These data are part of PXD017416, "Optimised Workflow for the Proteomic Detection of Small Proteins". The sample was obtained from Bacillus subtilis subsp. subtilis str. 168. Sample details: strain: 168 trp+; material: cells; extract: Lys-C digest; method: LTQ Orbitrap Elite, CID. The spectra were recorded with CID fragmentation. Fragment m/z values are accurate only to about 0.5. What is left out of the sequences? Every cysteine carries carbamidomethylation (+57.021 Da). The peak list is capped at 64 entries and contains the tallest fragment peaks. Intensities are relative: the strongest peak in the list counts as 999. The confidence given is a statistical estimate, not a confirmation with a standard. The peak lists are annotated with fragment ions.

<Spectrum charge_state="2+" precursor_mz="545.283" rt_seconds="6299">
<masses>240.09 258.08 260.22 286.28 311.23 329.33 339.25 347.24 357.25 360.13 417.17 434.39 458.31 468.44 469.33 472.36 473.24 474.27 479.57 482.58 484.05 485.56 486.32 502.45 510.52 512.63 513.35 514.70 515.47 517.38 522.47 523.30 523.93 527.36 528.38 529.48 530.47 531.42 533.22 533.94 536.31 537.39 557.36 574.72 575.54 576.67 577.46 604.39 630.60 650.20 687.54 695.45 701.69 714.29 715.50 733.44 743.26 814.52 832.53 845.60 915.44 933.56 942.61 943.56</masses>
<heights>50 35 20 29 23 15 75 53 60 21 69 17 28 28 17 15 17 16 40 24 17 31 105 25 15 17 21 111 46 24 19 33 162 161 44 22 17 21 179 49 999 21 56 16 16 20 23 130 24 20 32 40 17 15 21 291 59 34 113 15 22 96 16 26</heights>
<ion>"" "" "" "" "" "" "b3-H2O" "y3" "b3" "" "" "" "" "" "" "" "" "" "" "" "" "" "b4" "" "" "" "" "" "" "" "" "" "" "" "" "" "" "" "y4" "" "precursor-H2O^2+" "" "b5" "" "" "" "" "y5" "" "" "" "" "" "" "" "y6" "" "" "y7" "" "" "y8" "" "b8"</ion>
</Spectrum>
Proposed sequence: [Carbamyl]-LTVEAWAEK - probable
Chemical formula: C49H76N12O16; Calculated mass: 1088.5502 Da; Matched intensity: 56%; Cleavages seen: 7 of 8; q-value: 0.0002; Protein match: Maltose-6'-phosphate glucosidase (glvA, P54716); Location: 394-402; Organism: Bacillus subtilis; Measured neutral mass: 1088.551 Da